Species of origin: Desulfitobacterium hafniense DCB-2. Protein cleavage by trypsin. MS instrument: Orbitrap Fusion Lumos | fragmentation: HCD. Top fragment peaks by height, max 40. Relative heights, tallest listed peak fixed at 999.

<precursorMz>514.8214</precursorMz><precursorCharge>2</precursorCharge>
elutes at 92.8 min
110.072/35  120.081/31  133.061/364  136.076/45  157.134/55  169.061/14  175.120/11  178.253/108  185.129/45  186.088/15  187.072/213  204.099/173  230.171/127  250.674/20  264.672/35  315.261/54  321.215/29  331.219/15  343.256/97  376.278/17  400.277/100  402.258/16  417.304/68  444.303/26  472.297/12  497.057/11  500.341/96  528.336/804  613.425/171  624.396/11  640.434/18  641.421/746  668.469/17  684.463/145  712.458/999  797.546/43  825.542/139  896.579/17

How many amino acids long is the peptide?
A total of 8 residues.

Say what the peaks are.
133.061  y1
204.099  y2
528.336  b3
641.421  b4
712.458  b5
825.542  b6
896.579  b7
186.088  y2-18
187.072  y2-17
624.396  b4-17
500.341  a3
613.425  a4
684.463  a5
797.546  a6
157.134  int(IA-28)
185.129  int(IA)
230.171  cleaved tag

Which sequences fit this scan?
[+229.1629]-ANIIAIAN
Confidence: 99%

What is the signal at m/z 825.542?
The peak at m/z 825.542 belongs to b6, i.e. the first 6 residues (ANIIAI), charge 1+.